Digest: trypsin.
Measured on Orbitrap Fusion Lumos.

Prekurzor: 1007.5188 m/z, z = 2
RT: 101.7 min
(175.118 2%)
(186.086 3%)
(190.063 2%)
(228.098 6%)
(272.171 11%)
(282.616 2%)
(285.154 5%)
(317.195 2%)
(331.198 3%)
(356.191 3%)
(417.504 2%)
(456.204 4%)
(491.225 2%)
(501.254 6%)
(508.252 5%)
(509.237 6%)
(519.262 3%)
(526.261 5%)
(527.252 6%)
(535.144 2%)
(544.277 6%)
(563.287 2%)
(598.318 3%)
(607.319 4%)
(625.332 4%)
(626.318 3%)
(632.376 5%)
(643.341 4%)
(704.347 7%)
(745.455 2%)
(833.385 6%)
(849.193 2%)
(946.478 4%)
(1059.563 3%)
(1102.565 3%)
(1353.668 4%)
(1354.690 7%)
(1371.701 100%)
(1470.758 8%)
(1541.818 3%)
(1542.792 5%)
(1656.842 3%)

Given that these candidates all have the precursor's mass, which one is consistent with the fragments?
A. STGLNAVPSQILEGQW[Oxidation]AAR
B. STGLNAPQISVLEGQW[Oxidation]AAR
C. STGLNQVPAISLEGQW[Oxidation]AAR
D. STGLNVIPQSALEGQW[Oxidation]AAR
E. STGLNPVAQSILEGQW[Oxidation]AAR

Best fit: A
Compare the matched b and y ions: 12 for A, 9 for B, 7 for C, 7 for D and 8 for E.

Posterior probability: 0.90
Identified fragments: 175.118 = y1, 317.195 = y3, 519.262 = y4, 704.347 = y6, 833.385 = y7, 946.478 = y8, 1059.563 = y9, 1371.701 = y12, 1470.758 = y13, 1541.818 = y14, 544.277 = b6, 643.341 = b7, 501.254 = y4-H2O, 1353.668 = y12-H2O, 1354.690 = y12-NH3, 228.098 = b3-H2O, 456.204 = b5-NH3, 526.261 = b6-H2O, 527.252 = b6-NH3, 625.332 = b7-H2O, 626.318 = b7-NH3, 186.086 = NA internal, 285.154 = GLN internal, 356.191 = GLNA internal